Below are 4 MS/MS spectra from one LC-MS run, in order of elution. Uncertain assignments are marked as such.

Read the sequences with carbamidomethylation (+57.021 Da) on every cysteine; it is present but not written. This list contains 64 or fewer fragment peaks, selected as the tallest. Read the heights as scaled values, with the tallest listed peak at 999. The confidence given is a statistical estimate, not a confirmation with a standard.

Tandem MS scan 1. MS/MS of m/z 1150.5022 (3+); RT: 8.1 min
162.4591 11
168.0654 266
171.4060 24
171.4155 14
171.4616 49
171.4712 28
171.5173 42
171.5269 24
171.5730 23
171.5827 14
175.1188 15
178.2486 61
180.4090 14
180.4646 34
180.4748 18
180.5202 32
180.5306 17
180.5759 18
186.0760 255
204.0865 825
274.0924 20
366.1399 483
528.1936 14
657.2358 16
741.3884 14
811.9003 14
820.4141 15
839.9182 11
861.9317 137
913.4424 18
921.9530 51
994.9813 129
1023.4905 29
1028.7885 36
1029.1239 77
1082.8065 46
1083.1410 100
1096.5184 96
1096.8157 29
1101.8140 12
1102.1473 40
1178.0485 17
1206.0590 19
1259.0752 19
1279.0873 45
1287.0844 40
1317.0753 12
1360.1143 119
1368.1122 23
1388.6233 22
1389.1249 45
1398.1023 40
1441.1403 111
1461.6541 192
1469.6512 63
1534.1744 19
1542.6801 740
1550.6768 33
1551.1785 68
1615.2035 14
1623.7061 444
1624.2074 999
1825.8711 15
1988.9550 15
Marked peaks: nothing assigned
Peptide: unassigned

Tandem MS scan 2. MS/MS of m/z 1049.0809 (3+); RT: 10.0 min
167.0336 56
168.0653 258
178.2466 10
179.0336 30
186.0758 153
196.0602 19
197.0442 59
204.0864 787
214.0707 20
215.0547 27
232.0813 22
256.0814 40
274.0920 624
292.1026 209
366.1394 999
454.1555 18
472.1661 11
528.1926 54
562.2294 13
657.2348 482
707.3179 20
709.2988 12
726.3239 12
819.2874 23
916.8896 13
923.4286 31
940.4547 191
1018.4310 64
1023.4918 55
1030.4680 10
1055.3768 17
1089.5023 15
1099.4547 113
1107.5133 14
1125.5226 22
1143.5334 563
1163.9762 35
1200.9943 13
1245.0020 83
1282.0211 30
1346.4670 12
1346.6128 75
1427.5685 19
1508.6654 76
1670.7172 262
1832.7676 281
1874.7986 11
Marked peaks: y6 at 726.3239, b6 at 707.3179, y5-17 at 562.2294, y6-17 at 709.2988, HexNAc-2H2O oxonium at 168.0653, HexNAc-H2O oxonium at 186.0758, HexNAc oxonium at 204.0864, NeuAc-H2O oxonium at 274.0920, NeuAc oxonium at 292.1026, HexHexNAc oxonium at 366.1394, Hex2HexNAc oxonium at 528.1926, HexHexNAcNeuAc oxonium at 657.2348, Y5^2+ at 916.8896, Y0 at 940.4547, Y1 at 1143.5334, Y2 at 1346.6128, Y3 at 1508.6654, Y4 at 1670.7172, Y5 at 1832.7676
Peptide: TLFCN[Glycan:HexNAc4Hex5NeuAc2]ASK - fairly confident
Precursor mass error: +0.0 ppm
Source protein: C4b-binding protein beta chain (C4BPB, P20851)
Organism: Homo sapiens

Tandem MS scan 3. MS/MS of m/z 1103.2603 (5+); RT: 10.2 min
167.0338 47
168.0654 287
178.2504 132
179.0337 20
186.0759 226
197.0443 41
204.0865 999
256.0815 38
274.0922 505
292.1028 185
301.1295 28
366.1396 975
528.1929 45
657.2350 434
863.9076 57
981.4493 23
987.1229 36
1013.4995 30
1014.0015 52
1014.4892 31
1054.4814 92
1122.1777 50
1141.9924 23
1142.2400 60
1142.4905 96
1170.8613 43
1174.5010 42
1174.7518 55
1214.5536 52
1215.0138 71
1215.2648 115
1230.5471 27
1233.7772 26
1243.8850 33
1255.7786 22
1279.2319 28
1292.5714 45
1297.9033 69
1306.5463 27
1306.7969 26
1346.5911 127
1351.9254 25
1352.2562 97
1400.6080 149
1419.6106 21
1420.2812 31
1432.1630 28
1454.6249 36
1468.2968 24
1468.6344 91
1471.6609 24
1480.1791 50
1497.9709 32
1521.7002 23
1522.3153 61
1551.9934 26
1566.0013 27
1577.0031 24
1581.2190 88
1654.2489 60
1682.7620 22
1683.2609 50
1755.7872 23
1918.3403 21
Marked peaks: nothing assigned
Peptide: none found

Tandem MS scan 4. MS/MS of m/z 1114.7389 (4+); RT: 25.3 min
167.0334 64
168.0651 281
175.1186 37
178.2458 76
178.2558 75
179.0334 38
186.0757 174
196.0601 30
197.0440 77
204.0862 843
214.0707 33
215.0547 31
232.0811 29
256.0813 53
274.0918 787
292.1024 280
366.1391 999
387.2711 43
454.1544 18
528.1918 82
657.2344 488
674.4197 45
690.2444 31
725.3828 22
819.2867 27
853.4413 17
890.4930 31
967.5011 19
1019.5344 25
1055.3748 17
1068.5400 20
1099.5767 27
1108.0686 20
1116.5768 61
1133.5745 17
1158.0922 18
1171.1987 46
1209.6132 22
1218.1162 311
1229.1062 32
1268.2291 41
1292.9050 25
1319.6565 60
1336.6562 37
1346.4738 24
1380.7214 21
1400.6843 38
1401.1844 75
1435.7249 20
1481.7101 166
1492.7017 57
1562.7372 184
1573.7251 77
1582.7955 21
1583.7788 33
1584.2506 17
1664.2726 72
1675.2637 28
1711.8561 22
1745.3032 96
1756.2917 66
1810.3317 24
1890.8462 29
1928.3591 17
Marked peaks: y1 at 175.1186, y3 at 387.2711, y6 at 674.4197, y8 at 890.4930, y9 at 1019.5344, y10 at 1133.5745, b7 at 725.3828, b8 at 853.4413, b10 at 1099.5767, HexNAc-2H2O oxonium at 168.0651, HexNAc-H2O oxonium at 186.0757, HexNAc oxonium at 204.0862, HexHexNAc oxonium at 366.1391, Hex2HexNAc oxonium at 528.1918, Y0^2+ at 1116.5768, Y1^2+ at 1218.1162, Y2^2+ at 1319.6565, Y3^2+ at 1400.6843, Y4^2+ at 1481.7101, Y5^2+ at 1562.7372, Y3^2+ M+1 at 1401.1844
Peptide: LDAPTNLQFVNETDSTVLVR with an N-glycan of about 2223 Da, composition not settled, taking the precursor as the M+1 isotope peak - fairly confident

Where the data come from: Organism of origin: Homo sapiens. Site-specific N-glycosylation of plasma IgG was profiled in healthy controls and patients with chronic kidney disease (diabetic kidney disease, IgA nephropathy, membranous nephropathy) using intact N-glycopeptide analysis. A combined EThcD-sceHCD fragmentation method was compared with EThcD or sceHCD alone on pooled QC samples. Sample details: run type: pooled QC. The protein sample was treated with trypsin for digestion. Setup: Orbitrap Fusion Lumos, HCD.